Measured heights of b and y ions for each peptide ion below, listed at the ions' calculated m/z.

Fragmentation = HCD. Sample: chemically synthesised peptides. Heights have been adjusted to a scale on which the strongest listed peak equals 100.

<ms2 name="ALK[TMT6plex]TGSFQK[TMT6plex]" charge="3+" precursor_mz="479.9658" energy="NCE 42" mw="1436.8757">
<moz>185.1284 271.6968 376.2757 504.3343 542.3864 627.3845 643.4340 651.4027 700.4555 738.4348 787.4875 795.4562 896.5039</moz>
<i>8 3 100 56 17 7 5 19 5 13 4 10 3</i>
<annotation>"b2" "b3^2" "y1" "y2" "b3" "y7^2" "b4" "y3" "b5" "y4" "b6" "y5" "y6"</annotation>
</ms2>

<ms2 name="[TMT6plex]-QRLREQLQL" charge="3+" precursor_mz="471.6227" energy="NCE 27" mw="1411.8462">
<moz>132.1019 257.6686 260.1605 392.2612 456.7825 501.3031 520.8118 577.3538 641.3831 899.5309</moz>
<i>71 35 18 35 94 12 35 82 100 6</i>
<annotation>"y1" "b2^2" "y2" "b4^2" "b5^2" "y4" "b6^2" "b7^2" "b8^2" "y7"</annotation>
</ms2>

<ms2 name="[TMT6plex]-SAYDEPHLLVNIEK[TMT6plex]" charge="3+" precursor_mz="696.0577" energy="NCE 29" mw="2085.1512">
<moz>376.2757 505.3183 515.2456 551.3027 571.7876 597.8740 618.4024 628.3297 646.4004 666.3297 677.8638 710.9217 732.4453 734.8853 791.4274 795.3722 831.5137 855.9487 892.4250 944.5978 1029.4839 1057.6819</moz>
<i>13 24 100 1 81 4 13 65 22 17 39 5 53 26 16 37 37 3 6 32 6 10</i>
<annotation>"y1" "y2" "b7^2" "b3" "b8^2" "y8^2" "y3" "b9^2" "y9^2" "b4" "b10^2" "y10^2" "y4" "b11^2" "b12^2" "b5" "y5" "b13^2" "b6" "y6" "b7" "y7"</annotation>
</ms2>

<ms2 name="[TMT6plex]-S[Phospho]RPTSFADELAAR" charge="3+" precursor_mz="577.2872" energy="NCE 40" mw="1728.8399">
<moz>175.1190 246.1561 277.1385 317.1932 376.1887 397.1686 430.2773 493.2389 528.7575 559.3198 586.2709 589.2960 650.7922 667.3466 674.3468 745.3839 892.4523 979.4843 1080.5320 1177.5848</moz>
<i>100 12 5 25 3 5 44 5 5 70 19 4 14 18 38 40 15 14 5 17</i>
<annotation>"y1" "y2" "b2^2" "y3" "b4^2" "b1" "y4" "b6^2" "b7^2" "y5" "b8^2" "y11^2" "b9^2" "y12^2" "y6" "y7" "y8" "y9" "y10" "y11"</annotation>
</ms2>

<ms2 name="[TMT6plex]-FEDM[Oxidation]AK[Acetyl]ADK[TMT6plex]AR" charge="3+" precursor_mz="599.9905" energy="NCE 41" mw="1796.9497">
<moz>175.1190 246.1561 302.2106 359.7241 377.2386 395.2426 480.2954 506.2812 515.8140 589.3317 603.4139 621.3082 718.4409 768.3436 959.5836 1030.6206</moz>
<i>46 9 100 8 21 7 8 17 18 1 10 46 3 2 4 3</i>
<annotation>"y1" "y2" "y3^2" "y4^2" "b1" "y5^2" "y6^2" "b2" "y7^2" "y8^2" "y3" "b3" "y4" "b4" "y6" "y7"</annotation>
</ms2>

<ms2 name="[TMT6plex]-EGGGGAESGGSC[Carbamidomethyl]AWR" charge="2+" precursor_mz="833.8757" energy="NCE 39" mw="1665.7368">
<moz>175.1190 359.2128 361.1983 416.2343 432.2354 473.2557 530.2772 587.2986 592.2661 658.3358 679.2980 736.3195 787.3784 793.3410 874.4104 880.3730 931.4319 988.4533 1009.4156 1075.4854 1080.4528 1137.4742 1194.4956 1235.5160 1251.5171 1306.5531 1308.5386 1492.6324</moz>
<i>100 80 18 24 13 14 12 20 6 29 3 6 39 11 13 31 9 10 6 9 4 4 7 9 7 9 28 5</i>
<annotation>"y1" "b1" "y2" "b2" "y3" "b3" "b4" "b5" "y4" "b6" "y5" "y6" "b7" "y7" "b8" "y8" "b9" "b10" "y9" "b11" "y10" "y11" "y12" "b12" "y13" "b13" "y14" "b14"</annotation>
</ms2>